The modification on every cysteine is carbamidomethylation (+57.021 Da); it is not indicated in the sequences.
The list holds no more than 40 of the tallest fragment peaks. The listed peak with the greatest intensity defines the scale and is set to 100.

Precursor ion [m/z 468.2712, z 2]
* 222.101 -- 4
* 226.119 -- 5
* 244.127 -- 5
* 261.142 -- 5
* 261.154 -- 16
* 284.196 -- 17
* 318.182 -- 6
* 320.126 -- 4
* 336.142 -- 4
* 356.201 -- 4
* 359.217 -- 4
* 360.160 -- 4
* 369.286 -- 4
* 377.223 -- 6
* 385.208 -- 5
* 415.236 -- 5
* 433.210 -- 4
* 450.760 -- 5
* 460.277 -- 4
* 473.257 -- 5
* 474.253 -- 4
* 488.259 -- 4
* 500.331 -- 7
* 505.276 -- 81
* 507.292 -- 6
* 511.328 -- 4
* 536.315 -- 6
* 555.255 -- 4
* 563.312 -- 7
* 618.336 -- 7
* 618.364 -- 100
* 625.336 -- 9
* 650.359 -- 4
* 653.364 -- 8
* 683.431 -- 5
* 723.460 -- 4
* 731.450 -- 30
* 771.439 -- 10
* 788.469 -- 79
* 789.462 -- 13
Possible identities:
1. FGLLMLNK: firm
Modifications: none
Formula: C44H74N10O10S
Calculated monoisotopic mass: 934.5310 Da
Bond coverage: 5 of 7
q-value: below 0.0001
Source protein: CubicO group peptidase, beta-lactamase class C family (SAMN05444388_102558, A0A1M5JJ43)
Protein positions: 237-244
Species: Flavobacterium johnsoniae
Precursor neutral mass: 934.528 Da
Identified fragments:
244.127  y2-NH3
261.154  y2
284.196  internal-GLL
318.182  b3
415.236  internal-GLLM
488.259  y4-NH3
505.276  y4
618.364  y5
731.450  y6
771.439  y7-NH3
788.469  y7

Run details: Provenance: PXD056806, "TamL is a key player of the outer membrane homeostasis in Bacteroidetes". Species sampled: Flavobacterium johnsoniae. Sample conditions: medium: CYE medium. enzyme=trypsin. MS/MS acquired on timsTOF Pro.